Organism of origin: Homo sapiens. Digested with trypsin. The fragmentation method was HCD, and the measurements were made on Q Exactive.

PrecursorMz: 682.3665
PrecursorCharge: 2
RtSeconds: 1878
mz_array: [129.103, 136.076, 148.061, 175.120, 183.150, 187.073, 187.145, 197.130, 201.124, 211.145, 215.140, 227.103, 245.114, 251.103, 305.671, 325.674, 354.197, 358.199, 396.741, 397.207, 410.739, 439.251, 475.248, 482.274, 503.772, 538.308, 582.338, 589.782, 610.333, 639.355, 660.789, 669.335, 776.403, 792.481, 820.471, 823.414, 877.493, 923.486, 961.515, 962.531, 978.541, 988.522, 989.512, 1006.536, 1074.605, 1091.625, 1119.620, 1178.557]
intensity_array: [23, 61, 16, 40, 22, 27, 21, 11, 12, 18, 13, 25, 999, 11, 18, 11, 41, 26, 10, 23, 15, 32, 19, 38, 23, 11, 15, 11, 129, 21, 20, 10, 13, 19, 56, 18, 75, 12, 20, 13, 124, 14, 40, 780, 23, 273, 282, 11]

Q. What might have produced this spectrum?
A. RPVEQPLGEIPE
Est. probability: 99%

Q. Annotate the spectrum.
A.
y1: 148.06
y2: 245.11
y3: 358.20
b4: 482.27
b5: 610.33
b6++: 354.20
b7: 820.47
b7++: 410.74
b8: 877.49
b8++: 439.25
b9: 1006.54
b9++: 503.77
b10: 1119.62
y2-H2O: 227.10
b9-H2O: 988.52
b9-NH3: 989.51
a5: 582.34
a7: 792.48
a9: 978.54
a10: 1091.63
int. PL-CO: 183.15
int. GE: 187.07
int. PV: 197.13
int. PL: 211.15
int. PLGE: 397.21

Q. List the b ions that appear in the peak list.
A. b4, b5, b6, b7, b8, b9 and b10.